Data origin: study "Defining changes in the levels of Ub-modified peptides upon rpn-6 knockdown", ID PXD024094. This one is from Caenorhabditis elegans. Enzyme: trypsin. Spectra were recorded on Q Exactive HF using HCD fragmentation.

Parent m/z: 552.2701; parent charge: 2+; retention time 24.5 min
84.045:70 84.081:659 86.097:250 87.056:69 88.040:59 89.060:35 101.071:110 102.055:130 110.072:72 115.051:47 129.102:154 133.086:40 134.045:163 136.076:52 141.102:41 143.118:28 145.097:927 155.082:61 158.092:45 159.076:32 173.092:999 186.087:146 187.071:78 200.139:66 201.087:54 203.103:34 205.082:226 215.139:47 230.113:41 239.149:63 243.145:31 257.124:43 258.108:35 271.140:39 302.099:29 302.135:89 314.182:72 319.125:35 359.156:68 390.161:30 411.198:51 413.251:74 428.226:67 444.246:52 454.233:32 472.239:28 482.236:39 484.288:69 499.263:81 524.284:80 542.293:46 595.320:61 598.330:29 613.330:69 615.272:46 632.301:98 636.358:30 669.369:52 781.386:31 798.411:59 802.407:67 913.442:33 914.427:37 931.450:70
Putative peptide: TAEGLK[GG]ANAD (99%)
Mods: a diglycine remnant of ubiquitin on K6
Calculated mass: 1102.5255 Da
Error: +0.2 ppm
Matched intensity: 68%
Bond coverage: 8 of 9
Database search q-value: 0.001
Protein match: Large ribosomal subunit protein eL13 (rpl-13, P91128)
Residues: 106-115
Precursor neutral mass: 1102.526 Da
Peptide ends: one end was not made by the enzyme
Fragment assignments:
84.045: Imm-E-H2O
86.097: Imm-L/I
87.056: Imm-N
88.040: Imm-D
102.055: Imm-E
134.045: y1
145.097: a2
155.082: b2-H2O
158.092: int AN-CO
173.092: b2
186.087: int AN
187.071: y2-H2O
201.087: int AE
205.082: y2
257.124: int ANA
258.108: int AEG
302.099: y3-NH3
302.135: b3
314.182: int K[GG]A
319.125: y3
359.156: b4
390.161: y4
413.251: int GLK[GG]
428.226: int K[GG]AN
444.246: a5
454.233: b5-H2O
472.239: b5
484.288: int GLK[GG]A
499.263: int K[GG]ANA
542.293: int EGLK[GG]
615.272: y5-NH3
632.301: y5
802.407: y7
913.442: y8-H2O
914.427: y8-NH3
931.450: y8